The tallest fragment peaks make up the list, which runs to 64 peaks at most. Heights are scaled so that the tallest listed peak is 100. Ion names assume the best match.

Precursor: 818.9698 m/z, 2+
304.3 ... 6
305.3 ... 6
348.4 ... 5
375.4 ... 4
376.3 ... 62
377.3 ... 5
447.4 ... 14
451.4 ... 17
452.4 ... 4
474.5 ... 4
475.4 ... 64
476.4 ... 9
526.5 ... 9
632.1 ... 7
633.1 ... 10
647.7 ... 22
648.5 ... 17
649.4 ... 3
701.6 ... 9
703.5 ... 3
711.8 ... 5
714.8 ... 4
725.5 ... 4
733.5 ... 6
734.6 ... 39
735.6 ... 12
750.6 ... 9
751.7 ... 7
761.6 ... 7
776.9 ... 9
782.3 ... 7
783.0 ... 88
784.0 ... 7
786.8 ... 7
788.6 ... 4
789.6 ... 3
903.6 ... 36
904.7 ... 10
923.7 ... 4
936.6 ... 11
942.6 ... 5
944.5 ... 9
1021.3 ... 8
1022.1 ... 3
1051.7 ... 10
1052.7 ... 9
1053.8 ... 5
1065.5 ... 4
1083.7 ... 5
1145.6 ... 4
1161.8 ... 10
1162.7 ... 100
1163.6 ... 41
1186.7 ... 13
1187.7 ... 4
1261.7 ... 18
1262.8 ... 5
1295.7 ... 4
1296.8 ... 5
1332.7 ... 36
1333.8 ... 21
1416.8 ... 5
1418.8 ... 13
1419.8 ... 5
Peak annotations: y1 +K[iTRAQ8plex] at 451.4, y3 +PV at 647.7, y4 +S at 734.6, y6 +SD at 936.6, y7 +E at 1065.5, y8 +P at 1162.7, y9 +V at 1261.7, b1 +[iTRAQ8plex]-A at 376.3, b2 +V at 475.4, b4 +PE at 701.6, b5 +S at 788.6, b6 +D at 903.6, b9 +SPV at 1186.7, y8-NH3 at 1145.6, a1 at 348.4, a2 at 447.4, b1 isotope at 377.3, y1 isotope at 452.4, b2 isotope at 476.4, y4 isotope at 735.6, b6 isotope at 904.7, y8 isotope at 1163.6, b9 isotope at 1187.7, y9 isotope at 1262.8
Likeliest peptide: [iTRAQ8plex]-AVPESDSPVK[iTRAQ8plex]
Estimated confidence: 0.99
Modified residues: an iTRAQ 8-plex tag on the N-terminus and an iTRAQ 8-plex tag on K10 | Intensity explained: 57% | Bonds covered: 8 of 9 | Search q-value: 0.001 | Residues the ladder does not order: P8-V9

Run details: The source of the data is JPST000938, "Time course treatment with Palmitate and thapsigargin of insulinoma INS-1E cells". This sample is of Rattus rattus origin. Conditions of this sample: material: INS-1E insulinoma cells; strain: INS-1E. The digestion used trypsin. Data were collected with CID fragmentation on LTQ Orbitrap Velos. Low-resolution MS/MS; allow 0.5 m/z on fragment masses.